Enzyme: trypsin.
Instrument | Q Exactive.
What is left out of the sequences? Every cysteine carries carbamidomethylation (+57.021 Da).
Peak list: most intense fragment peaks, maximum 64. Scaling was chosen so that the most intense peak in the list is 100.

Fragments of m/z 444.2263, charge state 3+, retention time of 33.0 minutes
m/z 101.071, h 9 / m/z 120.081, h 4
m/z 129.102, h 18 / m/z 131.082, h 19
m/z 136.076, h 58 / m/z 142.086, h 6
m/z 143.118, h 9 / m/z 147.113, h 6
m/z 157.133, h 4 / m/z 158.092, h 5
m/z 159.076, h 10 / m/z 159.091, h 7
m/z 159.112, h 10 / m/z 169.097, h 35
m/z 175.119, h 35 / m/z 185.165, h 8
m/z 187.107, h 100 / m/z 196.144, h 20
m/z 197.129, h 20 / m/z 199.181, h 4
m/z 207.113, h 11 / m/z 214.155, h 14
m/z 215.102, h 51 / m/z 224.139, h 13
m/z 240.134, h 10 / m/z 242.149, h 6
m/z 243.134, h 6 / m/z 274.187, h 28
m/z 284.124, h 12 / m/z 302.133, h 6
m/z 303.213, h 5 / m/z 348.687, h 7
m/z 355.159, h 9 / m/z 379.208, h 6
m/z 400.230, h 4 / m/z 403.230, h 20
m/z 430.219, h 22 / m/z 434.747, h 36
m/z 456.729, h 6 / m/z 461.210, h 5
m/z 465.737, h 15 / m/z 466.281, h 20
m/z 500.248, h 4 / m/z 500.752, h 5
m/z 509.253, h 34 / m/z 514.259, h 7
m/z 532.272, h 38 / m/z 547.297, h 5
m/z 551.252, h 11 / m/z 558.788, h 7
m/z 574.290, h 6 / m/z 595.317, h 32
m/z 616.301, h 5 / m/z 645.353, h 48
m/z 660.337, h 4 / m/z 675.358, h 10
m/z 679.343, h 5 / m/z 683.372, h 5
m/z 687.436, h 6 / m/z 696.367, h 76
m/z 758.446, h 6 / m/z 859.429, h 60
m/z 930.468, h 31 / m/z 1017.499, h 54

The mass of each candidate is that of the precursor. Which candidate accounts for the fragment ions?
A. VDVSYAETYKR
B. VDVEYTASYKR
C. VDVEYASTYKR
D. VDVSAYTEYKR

Answer: D
b and y ions matched to peaks: 12 for A, 8 for B, 8 for C and 15 for D.

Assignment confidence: 99%
Ion assignments: 175.119 -> y1; 303.213 -> y2; 466.281 -> y3; 595.317 -> y4; 696.367 -> y5; 348.687 -> y5²⁺; 859.429 -> y6; 430.219 -> y6²⁺; 930.468 -> y7; 465.737 -> y7²⁺; 1017.499 -> y8; 509.253 -> y8²⁺; 558.788 -> y9²⁺; 616.301 -> y10²⁺; 215.102 -> b2; 158.092 -> y1-NH3; 679.343 -> y5-NH3; 456.729 -> y7-H2O²⁺; 500.248 -> y8-H2O²⁺; 187.107 -> a2; 131.082 -> int SA-CO; 159.076 -> int SA; 284.124 -> int DVS-H2O; 302.133 -> int DVS; 136.076 -> Y immonium; 500.752 -> y8-H2O²⁺+i